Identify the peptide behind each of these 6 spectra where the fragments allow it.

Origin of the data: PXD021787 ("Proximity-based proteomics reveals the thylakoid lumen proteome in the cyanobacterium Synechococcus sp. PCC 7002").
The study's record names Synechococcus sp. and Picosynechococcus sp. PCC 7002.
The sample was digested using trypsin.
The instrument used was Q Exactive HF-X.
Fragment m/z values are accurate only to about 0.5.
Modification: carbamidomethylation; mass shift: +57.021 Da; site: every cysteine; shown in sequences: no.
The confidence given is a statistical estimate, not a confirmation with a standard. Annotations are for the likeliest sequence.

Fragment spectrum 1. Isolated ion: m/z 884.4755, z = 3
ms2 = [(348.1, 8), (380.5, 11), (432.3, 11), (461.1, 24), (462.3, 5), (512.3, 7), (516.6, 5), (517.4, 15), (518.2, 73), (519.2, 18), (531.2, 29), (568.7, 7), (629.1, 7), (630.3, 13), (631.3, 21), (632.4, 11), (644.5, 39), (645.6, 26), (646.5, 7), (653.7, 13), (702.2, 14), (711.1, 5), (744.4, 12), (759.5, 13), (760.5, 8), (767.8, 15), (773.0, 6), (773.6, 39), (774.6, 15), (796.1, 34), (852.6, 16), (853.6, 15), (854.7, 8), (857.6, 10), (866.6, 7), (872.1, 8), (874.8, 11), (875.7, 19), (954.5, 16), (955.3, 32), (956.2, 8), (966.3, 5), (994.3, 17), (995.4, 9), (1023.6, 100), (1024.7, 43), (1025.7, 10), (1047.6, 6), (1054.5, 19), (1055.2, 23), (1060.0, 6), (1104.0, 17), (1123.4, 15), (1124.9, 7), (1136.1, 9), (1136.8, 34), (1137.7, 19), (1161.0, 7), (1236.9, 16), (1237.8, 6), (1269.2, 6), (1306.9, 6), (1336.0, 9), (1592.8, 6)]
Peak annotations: 759.5 is y(6), 380.5 is y(6)^2+, 702.2 is y(13)^2+, 767.8 is y(14)^2+, 796.1 is y(15)^2+, 531.2 is y(15)^3+, 852.6 is y(16)^2+, 568.7 is y(16)^3+, 954.5 is y(18)^2+, 1054.5 is y(20)^2+, 1161.0 is y(22)^2+, 629.1 is b(6), 773.0 is b(15)^2+, 994.3 is b(20)^2+, 644.5 is y(5)-H2O, 857.6 is y(7)-NH3, 872.1 is y(17)-H2O^2+, 1104.0 is y(21)^2+ or b(22)^2+, 760.5 is y(6) M+1
Possible identities:
- LDTLVSIFGLGMIPSGSSDPFALRR selected as M+2 [secure]
Modifications: none | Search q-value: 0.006

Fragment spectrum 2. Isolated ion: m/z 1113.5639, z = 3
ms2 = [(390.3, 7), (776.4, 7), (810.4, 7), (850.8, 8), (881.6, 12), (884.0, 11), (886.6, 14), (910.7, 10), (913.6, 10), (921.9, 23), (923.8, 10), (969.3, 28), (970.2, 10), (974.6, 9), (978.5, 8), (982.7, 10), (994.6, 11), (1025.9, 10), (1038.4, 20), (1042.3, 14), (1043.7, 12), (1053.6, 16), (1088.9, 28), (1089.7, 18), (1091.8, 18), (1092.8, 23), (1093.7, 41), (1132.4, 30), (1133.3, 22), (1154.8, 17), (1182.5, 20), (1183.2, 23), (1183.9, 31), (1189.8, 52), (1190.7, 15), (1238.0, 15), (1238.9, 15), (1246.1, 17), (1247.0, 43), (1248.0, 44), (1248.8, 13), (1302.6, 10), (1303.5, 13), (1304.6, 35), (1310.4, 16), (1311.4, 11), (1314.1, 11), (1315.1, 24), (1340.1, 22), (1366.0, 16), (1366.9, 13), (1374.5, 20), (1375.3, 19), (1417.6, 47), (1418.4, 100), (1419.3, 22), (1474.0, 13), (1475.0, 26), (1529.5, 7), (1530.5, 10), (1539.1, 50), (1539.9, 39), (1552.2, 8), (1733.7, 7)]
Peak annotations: 810.4 is y(7), 881.6 is y(8), 994.6 is y(9), 776.4 is y(14)^2+, 884.0 is y(16)^2+, 969.3 is y(18)^2+, 1025.9 is y(19)^2+, 1189.8 is y(22)^2+, 1246.1 is y(23)^2+, 1310.4 is y(24)^2+, 1374.5 is y(25)^2+, 1417.6 is y(26)^2+, 1539.1 is y(28)^2+, 390.3 is b(3)
Possible identities:
- IM(ox)EISQQIAEQLGLSEADKEIIASTAMLCK selected as M+2 [secure]
Modifications: oxidation on M2 | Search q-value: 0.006

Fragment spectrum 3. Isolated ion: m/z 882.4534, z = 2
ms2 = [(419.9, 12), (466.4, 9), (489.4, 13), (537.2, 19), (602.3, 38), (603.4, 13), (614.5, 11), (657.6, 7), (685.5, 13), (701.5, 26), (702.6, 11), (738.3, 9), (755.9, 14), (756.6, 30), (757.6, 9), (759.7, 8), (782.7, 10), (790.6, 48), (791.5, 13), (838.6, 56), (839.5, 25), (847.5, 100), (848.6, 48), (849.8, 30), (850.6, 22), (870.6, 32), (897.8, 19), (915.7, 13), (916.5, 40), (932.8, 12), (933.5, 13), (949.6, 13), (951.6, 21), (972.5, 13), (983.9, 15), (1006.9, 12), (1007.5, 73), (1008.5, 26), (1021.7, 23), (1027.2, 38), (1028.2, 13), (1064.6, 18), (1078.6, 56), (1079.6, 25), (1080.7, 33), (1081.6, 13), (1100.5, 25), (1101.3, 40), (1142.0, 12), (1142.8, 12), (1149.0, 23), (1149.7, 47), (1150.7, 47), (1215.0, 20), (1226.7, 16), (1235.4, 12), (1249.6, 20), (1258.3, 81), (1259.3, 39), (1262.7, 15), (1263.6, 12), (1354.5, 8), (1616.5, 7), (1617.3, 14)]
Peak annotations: 537.2 is y(4), 847.5 is y(7), 1007.5 is y(8), 1078.6 is y(9), 1149.7 is y(10), 1262.7 is y(11), 614.5 is b(6), 685.5 is b(7), 756.6 is b(8), 916.5 is b(9), 1226.7 is b(12), 657.6 is a(7), 757.6 is b(8) M+1, 848.6 is y(7) M+1, 1008.5 is y(8) M+1, 1079.6 is y(9) M+1, 1263.6 is y(11) M+1
Possible identities:
- GIAMQIAACPNVQYVK selected as M+1 [secure]
Modifications: only the fixed ones | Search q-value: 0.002

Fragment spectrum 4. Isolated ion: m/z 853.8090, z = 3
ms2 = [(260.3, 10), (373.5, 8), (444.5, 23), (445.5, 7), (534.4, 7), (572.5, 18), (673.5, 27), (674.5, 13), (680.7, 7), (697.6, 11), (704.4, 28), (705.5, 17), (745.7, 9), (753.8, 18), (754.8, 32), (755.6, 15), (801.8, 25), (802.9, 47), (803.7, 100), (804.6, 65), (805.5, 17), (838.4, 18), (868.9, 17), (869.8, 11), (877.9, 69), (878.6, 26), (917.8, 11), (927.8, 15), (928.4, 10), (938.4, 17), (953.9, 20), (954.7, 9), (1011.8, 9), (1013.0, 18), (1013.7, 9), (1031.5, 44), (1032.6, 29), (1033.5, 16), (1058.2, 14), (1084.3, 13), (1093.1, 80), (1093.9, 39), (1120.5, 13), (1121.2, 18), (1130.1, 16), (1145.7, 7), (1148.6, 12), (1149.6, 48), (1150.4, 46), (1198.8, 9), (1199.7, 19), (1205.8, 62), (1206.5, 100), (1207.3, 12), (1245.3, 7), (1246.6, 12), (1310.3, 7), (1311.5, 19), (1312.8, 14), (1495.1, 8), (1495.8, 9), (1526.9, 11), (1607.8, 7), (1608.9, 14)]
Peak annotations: 260.3 is y(2), 373.5 is y(3), 444.5 is y(4), 572.5 is y(5), 673.5 is y(6), 801.8 is y(8), 1031.5 is y(10), 877.9 is y(17)^2+, 927.8 is y(18)^2+, 1013.0 is y(20)^2+, 1130.1 is y(22)^2+, 534.4 is b(4), 704.4 is b(6), 803.7 is b(7), 1199.7 is b(11), 1312.8 is b(12), 1526.9 is b(14), 1093.1 is b(21)^2+, 1149.6 is b(22)^2+, 1206.5 is b(23)^2+, 1084.3 is b(21)-H2O^2+, 445.5 is y(4) M+1, 674.5 is y(6) M+1, 804.6 is b(7) M+1, 1032.6 is y(10) M+1
Possible identities:
- WIAYGLVPQ(deam)GILTLDDGATQALLK selected as M+2 [uncertain]
- WIAYGLVPQGILTLDDGATQ(deam)ALLK selected as M+2 [outside chance]
- WIAYGLVPQGILTLDDGATQALLK selected as M+3 [outside chance]
Either deamidation, or the instrument picked a heavier isotope.

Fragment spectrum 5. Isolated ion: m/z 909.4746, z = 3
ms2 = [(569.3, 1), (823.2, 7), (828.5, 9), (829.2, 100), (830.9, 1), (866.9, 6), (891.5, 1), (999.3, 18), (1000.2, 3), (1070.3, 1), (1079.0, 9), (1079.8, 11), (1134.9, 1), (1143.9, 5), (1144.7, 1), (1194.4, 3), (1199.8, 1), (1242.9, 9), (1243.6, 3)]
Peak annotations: 999.3 is y(18)^2+, 1079.0 is y(19)^2+, 1143.9 is y(20)^2+, 1194.4 is y(21)^2+, 1242.9 is y(22)^2+, 829.2 is y(22)^3+, 866.9 is y(23)^3+, 569.3 is b(6)
Possible identities:
- AGLPTECPNNLAIEAILETLQSDKK selected as M+1 [uncertain]

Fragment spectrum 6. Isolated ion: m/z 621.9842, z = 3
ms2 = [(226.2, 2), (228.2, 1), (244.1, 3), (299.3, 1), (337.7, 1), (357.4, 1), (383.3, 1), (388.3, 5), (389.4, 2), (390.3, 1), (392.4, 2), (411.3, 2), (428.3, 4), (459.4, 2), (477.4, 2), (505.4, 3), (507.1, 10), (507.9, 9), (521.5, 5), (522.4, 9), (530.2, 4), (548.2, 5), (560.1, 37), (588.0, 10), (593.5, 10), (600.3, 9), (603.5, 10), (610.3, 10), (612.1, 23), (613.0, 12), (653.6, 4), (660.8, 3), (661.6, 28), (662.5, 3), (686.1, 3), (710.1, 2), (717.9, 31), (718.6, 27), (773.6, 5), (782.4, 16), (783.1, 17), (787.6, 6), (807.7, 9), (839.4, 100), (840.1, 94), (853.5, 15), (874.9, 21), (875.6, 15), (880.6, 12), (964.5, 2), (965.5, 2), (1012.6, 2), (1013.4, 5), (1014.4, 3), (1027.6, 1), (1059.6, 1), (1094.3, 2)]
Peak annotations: 388.3 is y(3), 588.0 is y(12)^2+, 392.4 is y(12)^3+, 661.6 is y(13)^2+, 717.9 is y(14)^2+, 782.4 is y(15)^2+, 839.4 is y(16)^2+, 560.1 is y(16)^3+, 874.9 is y(17)^2+, 428.3 is b(4), 773.6 is y(15)-H2O^2+, 411.3 is b(4)-NH3
Possible identities:
- LANELM(ox)DAANETGGAIKK selected as M+2 [secure]
Modifications: oxidation on M6 | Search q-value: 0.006